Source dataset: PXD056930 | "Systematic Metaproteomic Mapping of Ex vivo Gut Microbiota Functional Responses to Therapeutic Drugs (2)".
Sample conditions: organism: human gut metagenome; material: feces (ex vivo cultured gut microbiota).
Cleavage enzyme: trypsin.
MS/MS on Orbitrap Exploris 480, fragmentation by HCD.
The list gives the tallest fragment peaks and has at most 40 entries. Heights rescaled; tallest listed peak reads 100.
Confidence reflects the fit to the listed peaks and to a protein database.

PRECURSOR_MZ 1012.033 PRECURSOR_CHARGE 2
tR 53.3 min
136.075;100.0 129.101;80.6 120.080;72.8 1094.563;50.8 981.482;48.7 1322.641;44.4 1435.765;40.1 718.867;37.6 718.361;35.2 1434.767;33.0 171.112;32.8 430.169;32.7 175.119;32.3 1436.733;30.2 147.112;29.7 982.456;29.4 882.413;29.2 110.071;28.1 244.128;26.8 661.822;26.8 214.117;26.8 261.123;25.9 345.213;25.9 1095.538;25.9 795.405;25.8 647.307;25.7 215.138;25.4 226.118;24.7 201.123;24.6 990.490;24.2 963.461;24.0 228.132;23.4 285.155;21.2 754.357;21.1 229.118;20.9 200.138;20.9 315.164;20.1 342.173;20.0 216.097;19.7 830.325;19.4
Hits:
- EHYPNLQVIGGNIATAAAAL, 90%
PTMs: none | Calculated mass: 2022.0534 Da | Share of listed intensity explained: 52% | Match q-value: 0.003 | Cleavage: one end was not made by the enzyme
Peak annotations: imm(H) (110.071) | imm(Y) (136.075) | int AAA (214.117) | int ATA-H2O (226.118) | int IGG (228.132) | int ATA (244.128) | int GNI (285.155) | int ATAA (315.164) | y4 (345.213) | b3 (430.169) | b12 2+ (661.822) | b13 2+ (718.361) | b13 2+ M+1 (718.867) | b6 (754.357) | b15-H2O 2+ (795.405) | b7 (882.413) | b8-H2O (963.461) | b8 (981.482) | b9 (1094.563) | b12 (1322.641)